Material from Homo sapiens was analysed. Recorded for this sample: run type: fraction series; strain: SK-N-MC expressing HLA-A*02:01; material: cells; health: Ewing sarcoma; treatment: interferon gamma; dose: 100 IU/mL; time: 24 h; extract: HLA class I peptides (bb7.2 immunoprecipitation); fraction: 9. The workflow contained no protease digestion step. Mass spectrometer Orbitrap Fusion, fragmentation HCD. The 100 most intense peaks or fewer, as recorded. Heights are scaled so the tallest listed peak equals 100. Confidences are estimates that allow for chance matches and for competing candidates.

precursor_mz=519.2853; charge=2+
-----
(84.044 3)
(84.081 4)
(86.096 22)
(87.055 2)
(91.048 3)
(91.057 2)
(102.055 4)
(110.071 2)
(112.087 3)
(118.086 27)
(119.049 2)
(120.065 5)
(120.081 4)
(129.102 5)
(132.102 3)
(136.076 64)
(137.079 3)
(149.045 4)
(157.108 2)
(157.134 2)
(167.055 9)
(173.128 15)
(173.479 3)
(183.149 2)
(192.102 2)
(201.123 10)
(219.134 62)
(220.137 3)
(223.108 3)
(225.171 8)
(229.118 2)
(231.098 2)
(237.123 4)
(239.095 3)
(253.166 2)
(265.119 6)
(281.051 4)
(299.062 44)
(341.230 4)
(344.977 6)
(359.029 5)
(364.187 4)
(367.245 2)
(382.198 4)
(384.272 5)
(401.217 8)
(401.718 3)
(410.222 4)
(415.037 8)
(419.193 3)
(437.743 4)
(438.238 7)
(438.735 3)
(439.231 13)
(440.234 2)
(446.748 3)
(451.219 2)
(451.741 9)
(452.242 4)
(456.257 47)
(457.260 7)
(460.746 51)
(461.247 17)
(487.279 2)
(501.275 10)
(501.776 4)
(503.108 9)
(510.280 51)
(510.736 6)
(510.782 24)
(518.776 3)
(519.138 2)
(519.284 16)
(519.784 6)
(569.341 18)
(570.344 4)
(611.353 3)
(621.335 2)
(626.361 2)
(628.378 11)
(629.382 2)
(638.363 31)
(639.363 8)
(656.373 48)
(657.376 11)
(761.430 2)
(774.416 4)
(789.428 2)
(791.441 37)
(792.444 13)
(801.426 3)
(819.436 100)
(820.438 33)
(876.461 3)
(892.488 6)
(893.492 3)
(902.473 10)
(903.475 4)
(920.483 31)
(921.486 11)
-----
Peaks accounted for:
y(1)+: 118.09
y(2)+: 219.13
y(3)+: 382.20
b(3)+: 341.23
b(4)+: 456.26
b(5)+: 569.34
b(6)+: 656.37
b(7)+: 819.44
b(7)++: 410.22
b(8)+: 920.48
b(8)++: 460.75
y(2)-H2O+: 201.12
y(3)-H2O+: 364.19
y(4)-H2O+: 451.22
b(2)-NH3+: 253.17
b(4)-NH3+: 439.23
b(6)-H2O+: 638.36
b(7)-H2O+: 801.43
b(7)-H2O++: 401.22
b(8)-H2O+: 902.47
b(8)-H2O++: 451.74
a(6)+: 628.38
a(7)+: 791.44
a(8)+: 892.49
p-H2O++: 510.28
p++: 519.28
int(DL): 229.12
int(YT-CO): 237.12
int(YT): 265.12
Imm-L/I: 86.10
Imm-R-NH3: 112.09
Imm-Y: 136.08
Imm-Y isotope: 137.08
y(2)+ isotope: 220.14
b(7)-H2O++ isotope: 401.72
b(4)-NH3+ isotope: 440.23
b(8)-H2O++ isotope: 452.24
b(4)+ isotope: 457.26
b(8)++ isotope: 461.25
p-H2O++ isotope: 510.78
p++ isotope: 519.78
b(5)+ isotope: 570.34
a(6)+ isotope: 629.38
b(6)-H2O+ isotope: 639.36
b(6)+ isotope: 657.38
a(7)+ isotope: 792.44
b(7)+ isotope: 820.44
a(8)+ isotope: 893.49
b(8)-H2O+ isotope: 903.48
b(8)+ isotope: 921.49
Assignment: RIADLSYTV 99%
Share of listed intensity explained: 78%; Backbone bonds with an ion: 6 of 8; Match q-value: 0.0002; Precursor neutral mass: 1036.556 Da; Residues whose order the peaks leave open: R1-A3